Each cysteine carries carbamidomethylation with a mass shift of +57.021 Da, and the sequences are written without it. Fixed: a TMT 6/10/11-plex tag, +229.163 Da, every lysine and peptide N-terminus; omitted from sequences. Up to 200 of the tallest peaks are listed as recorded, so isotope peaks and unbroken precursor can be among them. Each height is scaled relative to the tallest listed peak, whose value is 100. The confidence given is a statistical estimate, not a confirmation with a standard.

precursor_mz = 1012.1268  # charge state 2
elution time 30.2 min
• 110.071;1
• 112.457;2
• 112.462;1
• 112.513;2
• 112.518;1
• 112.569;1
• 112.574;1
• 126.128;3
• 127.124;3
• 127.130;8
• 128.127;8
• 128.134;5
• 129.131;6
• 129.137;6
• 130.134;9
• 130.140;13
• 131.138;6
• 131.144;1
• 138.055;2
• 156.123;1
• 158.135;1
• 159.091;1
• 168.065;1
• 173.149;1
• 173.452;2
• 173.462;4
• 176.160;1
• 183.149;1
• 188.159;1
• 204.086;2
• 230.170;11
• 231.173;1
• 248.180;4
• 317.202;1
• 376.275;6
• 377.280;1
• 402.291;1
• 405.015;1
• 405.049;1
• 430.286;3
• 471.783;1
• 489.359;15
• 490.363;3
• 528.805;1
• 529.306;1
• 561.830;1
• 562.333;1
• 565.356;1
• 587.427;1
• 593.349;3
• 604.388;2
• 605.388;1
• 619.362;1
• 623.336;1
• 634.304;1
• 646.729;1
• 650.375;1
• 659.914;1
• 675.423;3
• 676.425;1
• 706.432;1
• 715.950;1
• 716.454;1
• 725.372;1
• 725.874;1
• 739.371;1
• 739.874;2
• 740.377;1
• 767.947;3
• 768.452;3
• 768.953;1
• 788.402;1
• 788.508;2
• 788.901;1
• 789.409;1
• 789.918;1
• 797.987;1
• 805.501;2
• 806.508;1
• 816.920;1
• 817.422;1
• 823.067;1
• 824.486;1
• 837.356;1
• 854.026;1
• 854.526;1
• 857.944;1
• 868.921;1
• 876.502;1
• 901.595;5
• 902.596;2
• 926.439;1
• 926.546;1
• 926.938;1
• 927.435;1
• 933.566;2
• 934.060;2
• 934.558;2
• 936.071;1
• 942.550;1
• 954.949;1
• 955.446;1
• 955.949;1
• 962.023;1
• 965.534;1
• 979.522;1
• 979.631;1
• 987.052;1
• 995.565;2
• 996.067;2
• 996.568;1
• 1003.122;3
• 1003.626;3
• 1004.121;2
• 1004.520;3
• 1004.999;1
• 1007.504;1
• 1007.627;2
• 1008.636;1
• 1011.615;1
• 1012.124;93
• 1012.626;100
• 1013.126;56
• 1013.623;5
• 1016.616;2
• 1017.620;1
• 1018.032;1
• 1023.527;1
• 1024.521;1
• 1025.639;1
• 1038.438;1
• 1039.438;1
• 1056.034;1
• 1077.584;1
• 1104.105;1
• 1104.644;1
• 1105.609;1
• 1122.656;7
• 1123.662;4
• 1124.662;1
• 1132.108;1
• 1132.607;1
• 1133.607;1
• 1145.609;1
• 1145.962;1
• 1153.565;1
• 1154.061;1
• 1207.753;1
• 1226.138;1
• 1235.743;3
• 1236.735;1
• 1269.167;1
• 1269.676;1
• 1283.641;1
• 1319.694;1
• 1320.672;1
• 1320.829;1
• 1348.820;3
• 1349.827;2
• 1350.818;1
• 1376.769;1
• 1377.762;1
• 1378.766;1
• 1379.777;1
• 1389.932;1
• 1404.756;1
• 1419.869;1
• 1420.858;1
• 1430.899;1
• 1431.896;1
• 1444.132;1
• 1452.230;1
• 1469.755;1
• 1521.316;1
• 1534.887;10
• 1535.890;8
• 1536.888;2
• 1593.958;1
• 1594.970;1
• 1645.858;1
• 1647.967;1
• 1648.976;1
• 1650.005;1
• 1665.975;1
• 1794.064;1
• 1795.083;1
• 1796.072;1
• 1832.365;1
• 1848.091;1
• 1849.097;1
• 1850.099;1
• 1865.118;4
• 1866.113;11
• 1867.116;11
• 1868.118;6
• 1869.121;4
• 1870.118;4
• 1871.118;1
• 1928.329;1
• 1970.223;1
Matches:
1) SLYGKDLIADLK	99%
Elemental formula: C85[13C]12H162N17[15N]3O25
Theoretical neutral mass: 2022.2334 Da
Precursor error: +2.8 ppm
Matched intensity: 75%
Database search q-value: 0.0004
Residues the ladder does not order: none
Fragment annotation: 126.128: reporter, 127.124: reporter, 127.130: reporter, 128.127: reporter, 128.134: reporter, 129.131: reporter, 129.137: reporter, 130.134: reporter, 130.140: reporter, 131.138: reporter, 131.144: reporter, 230.170: tag ion, 231.173: tag ion M+1, 317.202: b1, 376.275: y1, 377.280: y1 M+1, 402.291: a2, 430.286: b2, 489.359: y2, 490.363: y2 M+1, 561.830: b6(2+), 562.333: b6(2+) M+1, 565.356: a3, 593.349: b3, 604.388: y3, 605.388: y3 M+1, 650.375: b4, 675.423: y4, 676.425: y4 M+1, 715.950: y9(2+), 716.454: y9(2+) M+1, 767.947: b10(2+), 768.452: b10(2+) M+1, 768.953: b10(2+) M+2, 788.508: y5, 824.486: b11(2+), 854.026: y11(2+), 854.526: y11(2+) M+1, 901.595: y6, 902.596: y6 M+1, 979.631: a5, 1003.122: parent-H2O(2+), 1003.626: parent-H2O(2+) M+1, 1004.121: parent-H2O(2+) M+2, 1007.627: b5, 1008.636: b5 M+1, 1012.124: parent(2+), 1012.626: parent(2+) M+1, 1013.126: parent(2+) M+2, 1013.623: parent(2+) M+3, 1016.616: y7, 1017.620: y7 M+1, 1104.644: b6-H2O, 1122.656: b6, 1123.662: b6 M+1, 1124.662: b6 M+2, 1235.743: b7, 1320.829: a8, 1348.820: b8, 1349.827: b8 M+1, 1419.869: b9, 1430.899: y9, 1431.896: y9 M+1, 1534.887: b10, 1535.890: b10 M+1, 1536.888: b10 M+2, 1593.958: y10, 1594.970: y10 M+1, 1647.967: b11, 1648.976: b11 M+1

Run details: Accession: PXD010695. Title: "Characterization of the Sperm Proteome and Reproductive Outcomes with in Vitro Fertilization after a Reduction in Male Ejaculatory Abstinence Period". Source species: Homo sapiens. Digestion of the proteins employed trypsin. The instrument in this experiment was Orbitrap Fusion; ions were fragmented by HCD.